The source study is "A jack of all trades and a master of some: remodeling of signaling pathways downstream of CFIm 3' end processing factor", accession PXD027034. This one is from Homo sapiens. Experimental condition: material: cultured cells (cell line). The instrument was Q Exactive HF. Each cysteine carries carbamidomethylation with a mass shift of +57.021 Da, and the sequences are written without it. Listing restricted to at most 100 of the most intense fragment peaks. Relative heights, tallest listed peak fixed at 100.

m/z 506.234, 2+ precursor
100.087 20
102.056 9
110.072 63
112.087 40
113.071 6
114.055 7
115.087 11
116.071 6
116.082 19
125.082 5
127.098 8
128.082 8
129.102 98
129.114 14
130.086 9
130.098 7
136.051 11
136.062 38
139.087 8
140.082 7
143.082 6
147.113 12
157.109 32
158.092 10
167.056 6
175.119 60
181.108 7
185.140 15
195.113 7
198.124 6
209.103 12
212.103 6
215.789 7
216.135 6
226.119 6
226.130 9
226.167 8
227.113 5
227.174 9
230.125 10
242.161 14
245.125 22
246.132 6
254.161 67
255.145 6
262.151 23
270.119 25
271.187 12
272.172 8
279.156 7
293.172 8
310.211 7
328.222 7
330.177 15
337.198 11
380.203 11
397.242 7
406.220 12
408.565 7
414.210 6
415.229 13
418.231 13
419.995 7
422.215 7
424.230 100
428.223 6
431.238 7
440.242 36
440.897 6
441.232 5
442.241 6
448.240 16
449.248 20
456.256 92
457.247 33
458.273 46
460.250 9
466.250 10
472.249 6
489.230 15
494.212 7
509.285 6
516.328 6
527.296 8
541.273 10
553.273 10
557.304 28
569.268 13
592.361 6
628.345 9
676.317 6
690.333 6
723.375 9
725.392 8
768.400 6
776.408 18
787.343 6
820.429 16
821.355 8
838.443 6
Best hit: no peptide assigned
Observed mass: 1010.453 Da